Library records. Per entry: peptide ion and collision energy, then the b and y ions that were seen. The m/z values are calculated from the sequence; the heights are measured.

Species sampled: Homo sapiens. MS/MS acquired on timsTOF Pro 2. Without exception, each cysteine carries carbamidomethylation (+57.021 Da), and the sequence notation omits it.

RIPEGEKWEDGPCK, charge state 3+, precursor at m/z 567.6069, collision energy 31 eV
231.112 274 y(4)++
270.192 297 b(2)+
307.143 204 y(2)+
404.196 204 y(3)+
446.187 303 y(7)++
461.218 442 y(4)+
496.288 618 b(4)+
498.767 238 b(8)++
510.234 480 y(8)++
553.309 234 b(5)+
563.288 303 b(9)++
576.245 355 y(5)+
603.266 337 y(10)++
620.801 272 b(10)++
649.312 484 b(11)++
682.352 999 b(6)+
697.839 333 b(12)++
705.287 224 y(6)+
810.447 295 b(7)+
891.367 456 y(7)+

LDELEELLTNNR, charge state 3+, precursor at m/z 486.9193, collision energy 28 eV
289.162 390 y(2)+
358.161 683 b(3)+
403.205 436 y(3)+
504.252 999 y(4)+
617.337 376 y(5)+
729.330 297 b(6)+

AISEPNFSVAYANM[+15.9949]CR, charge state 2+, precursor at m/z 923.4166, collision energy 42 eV
612.299 696 b(6)+
667.265 999 y(5)+
759.367 726 b(7)+
830.328 484 y(6)+
901.365 893 y(7)+
945.468 681 b(9)+
1087.466 908 y(9)+
1445.630 900 y(12)+

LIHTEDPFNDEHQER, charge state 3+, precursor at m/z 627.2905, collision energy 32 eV
285.143 999 y(4)++
304.162 626 y(2)+
364.234 782 b(3)+
432.220 445 y(3)+
465.282 501 b(4)+
569.279 413 y(4)+
586.260 626 y(9)++
698.322 498 y(5)+
708.295 698 y(11)++
709.352 501 b(6)+
758.819 991 y(12)++
813.349 413 y(6)+
827.348 746 y(13)++
927.391 321 y(7)+
953.473 449 b(8)+
1074.460 389 y(8)+
1171.513 92 y(9)+
1286.540 245 y(10)+

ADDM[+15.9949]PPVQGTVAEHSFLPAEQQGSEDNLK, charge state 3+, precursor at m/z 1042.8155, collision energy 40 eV
449.134 880 b(4)+
546.186 639 b(5)+
742.308 340 b(7)+
788.386 999 y(14)++
870.366 932 b(8)+
906.417 901 b(17)++
1129.040 644 y(21)++
1242.604 886 y(23)++
1291.130 335 y(24)++
1315.612 525 y(12)+
1339.656 371 y(25)++

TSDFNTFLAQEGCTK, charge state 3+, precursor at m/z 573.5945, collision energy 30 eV
248.160 358 y(2)+
304.114 277 b(3)+
451.182 635 b(4)+
465.213 407 y(4)+
594.255 372 y(5)+
666.273 62 b(6)+
722.314 999 y(6)+
793.351 727 y(7)+
813.341 331 b(7)+
906.435 624 y(8)+
997.463 250 b(9)+
1053.503 130 y(9)+

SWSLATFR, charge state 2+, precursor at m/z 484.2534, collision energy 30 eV
274.119 343 b(2)+
322.187 308 y(2)+
361.151 303 b(3)+
423.235 215 y(3)+
494.272 783 y(4)+
607.356 713 y(5)+
694.388 999 y(6)+

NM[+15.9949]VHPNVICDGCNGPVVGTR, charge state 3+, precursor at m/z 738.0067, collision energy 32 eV
333.188 999 y(3)+
432.257 777 y(4)+
646.280 356 y(12)++
685.399 619 y(7)+
799.442 631 y(8)+
808.377 321 b(7)+
809.377 450 y(15)++
959.473 245 y(9)+
975.967 666 y(18)++

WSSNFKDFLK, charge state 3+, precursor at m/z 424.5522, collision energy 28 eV
260.197 923 y(2)+
407.265 880 y(3)+
433.196 556 b(7)++
499.769 999 y(8)++
522.292 816 y(4)+
543.285 535 y(9)++
650.387 400 y(5)+
797.456 167 y(6)+
911.499 383 y(7)+

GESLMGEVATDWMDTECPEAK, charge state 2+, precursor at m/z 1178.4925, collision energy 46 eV
444.245 999 y(4)+
518.228 493 b(5)+
704.292 765 b(7)+
803.360 574 b(8)+
834.366 542 y(7)+
874.398 728 b(9)+
975.445 185 b(10)+
1080.434 426 y(9)+
1266.513 851 y(10)+
1482.588 771 y(12)+

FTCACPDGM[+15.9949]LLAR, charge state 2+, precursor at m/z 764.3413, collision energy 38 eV
472.324 309 y(4)+
480.191 690 b(4)+
619.360 541 y(5)+
640.222 755 b(5)+
676.381 678 y(6)+
737.275 380 b(6)+
888.461 999 y(8)+
1048.491 392 y(9)+
1119.529 416 y(10)+